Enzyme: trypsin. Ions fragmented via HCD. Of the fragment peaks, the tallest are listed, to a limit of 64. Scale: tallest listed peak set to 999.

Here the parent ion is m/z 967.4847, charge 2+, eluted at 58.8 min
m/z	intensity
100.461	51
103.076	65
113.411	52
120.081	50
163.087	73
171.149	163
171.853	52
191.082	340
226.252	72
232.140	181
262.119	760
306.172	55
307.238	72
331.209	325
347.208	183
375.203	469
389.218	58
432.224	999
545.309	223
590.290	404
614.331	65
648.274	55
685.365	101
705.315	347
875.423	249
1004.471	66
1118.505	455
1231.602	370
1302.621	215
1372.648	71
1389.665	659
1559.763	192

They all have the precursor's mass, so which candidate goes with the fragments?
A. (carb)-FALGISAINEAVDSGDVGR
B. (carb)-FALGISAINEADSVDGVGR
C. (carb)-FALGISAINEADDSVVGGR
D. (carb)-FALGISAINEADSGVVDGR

Answer: A
The matched b and y ions number 16 for A, 14 for B, 13 for C and 13 for D.

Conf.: 90%
Fragment assignments: {"232.140": "y2", "331.209": "y3", "590.290": "y6", "705.315": "y7", "875.423": "y9", "1004.471": "y10", "1118.505": "y11", "1231.602": "y12", "1302.621": "y13", "1389.665": "y14", "1559.763": "y16", "191.082": "b1", "262.119": "b2", "375.203": "b3", "432.224": "b4", "545.309": "b5", "614.331": "b6-18", "685.365": "b7-18", "163.087": "a1", "347.208": "a3", "120.081": "imm. F"}